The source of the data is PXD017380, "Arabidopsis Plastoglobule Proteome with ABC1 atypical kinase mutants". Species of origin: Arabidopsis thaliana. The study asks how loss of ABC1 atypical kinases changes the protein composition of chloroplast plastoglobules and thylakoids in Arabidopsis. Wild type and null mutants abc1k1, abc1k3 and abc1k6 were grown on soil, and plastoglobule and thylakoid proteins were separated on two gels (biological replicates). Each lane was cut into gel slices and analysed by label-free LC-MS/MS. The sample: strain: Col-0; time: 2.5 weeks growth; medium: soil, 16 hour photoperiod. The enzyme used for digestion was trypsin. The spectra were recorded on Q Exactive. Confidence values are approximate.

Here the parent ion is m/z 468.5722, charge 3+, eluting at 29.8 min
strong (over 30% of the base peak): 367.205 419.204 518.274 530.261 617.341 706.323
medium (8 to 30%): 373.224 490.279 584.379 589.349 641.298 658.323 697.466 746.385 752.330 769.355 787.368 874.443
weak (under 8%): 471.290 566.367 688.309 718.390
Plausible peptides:
1. FRDVVEQYYGK, probability 0.99
Theoretical neutral mass: 1402.6881 Da
Residues the ladder does not order: F1-D3, Y8-K11
Interpreted peaks: 530.26 [y4+], 658.32 [y5+], 787.37 [y6+], 419.20 [b3+], 518.27 [b4+], 617.34 [b5+], 746.39 [b6+], 874.44 [b7+], 641.30 [y5-NH3+], 769.36 [y6-H2O+], 490.28 [a4+], 589.35 [a5+], 718.39 [a6+]